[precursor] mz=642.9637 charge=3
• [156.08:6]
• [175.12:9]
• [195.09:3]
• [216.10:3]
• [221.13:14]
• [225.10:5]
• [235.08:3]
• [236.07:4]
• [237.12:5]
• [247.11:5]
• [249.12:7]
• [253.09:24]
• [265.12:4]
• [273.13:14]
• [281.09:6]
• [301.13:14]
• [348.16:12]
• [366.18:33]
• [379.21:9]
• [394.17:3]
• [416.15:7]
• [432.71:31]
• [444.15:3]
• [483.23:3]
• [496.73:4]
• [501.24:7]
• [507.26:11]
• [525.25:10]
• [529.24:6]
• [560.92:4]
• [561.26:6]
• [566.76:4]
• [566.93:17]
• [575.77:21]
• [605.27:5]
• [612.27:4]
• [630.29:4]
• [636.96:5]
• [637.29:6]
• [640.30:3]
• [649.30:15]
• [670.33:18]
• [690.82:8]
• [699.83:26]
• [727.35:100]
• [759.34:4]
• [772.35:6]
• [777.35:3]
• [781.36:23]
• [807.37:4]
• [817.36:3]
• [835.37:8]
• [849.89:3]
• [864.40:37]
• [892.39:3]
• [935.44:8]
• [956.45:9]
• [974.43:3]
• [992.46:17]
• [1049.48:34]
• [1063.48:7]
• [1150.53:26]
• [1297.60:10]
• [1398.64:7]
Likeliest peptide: IDHYTFTGGAHGYQGFR (prob. 99%)
Molecular formula: C88H119N25O25
Mass error: -6.0 ppm
Matched intensity: 89%
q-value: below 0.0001
Protein: Hypothetical lipoprotein (Fjoh_0711, A5FM19)
Protein positions: 129-145
Species: Flavobacterium johnsoniae
Precursor neutral mass: 1925.869 Da
Peaks accounted for: y1 (175.12), y3 (379.21), y4 (507.26), y5 (670.33), y6 (727.35), y7 (864.40), y7++ (432.71), y8 (935.44), y9++ (496.73), y10 (1049.48), y10++ (525.25), y11 (1150.53), y11++ (575.77), y12 (1297.60), y12++ (649.30), y13 (1398.64), y13++ (699.83), y14++ (781.36), y15++ (849.89), y15+++ (566.93), y16+++ (605.27), b3 (366.18), b4 (529.24), b5 (630.29), b6 (777.35), b10 (1063.48), y11-H2O++ (566.76), y12-H2O++ (640.30), y13-H2O++ (690.82), y14-H2O++ (772.35), b3-H2O (348.16), b5-H2O (612.27), b6-H2O (759.34), b9-H2O (974.43), a4 (501.24), p-H2O+++ (636.96), p-NH3+++ (637.29), HG internal (195.09), TGG internal (216.10), TF-CO internal (221.13), DH-CO internal (225.10), YT-CO internal (237.12), YT-H2O internal (247.11), TF internal (249.12), DH internal (253.09), YT internal (265.12), HY-CO internal (273.13), HY internal (301.13), DHY internal (416.15)

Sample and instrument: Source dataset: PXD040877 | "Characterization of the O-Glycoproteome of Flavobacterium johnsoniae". Material from Flavobacterium johnsoniae UW101 was analysed. Sample conditions: strain: UW101; material: soluble fraction; extract: SDS-PAGE gel bands, trypsin digest. Enzyme used for proteolysis: trypsin. The spectra were recorded on Orbitrap Fusion Lumos.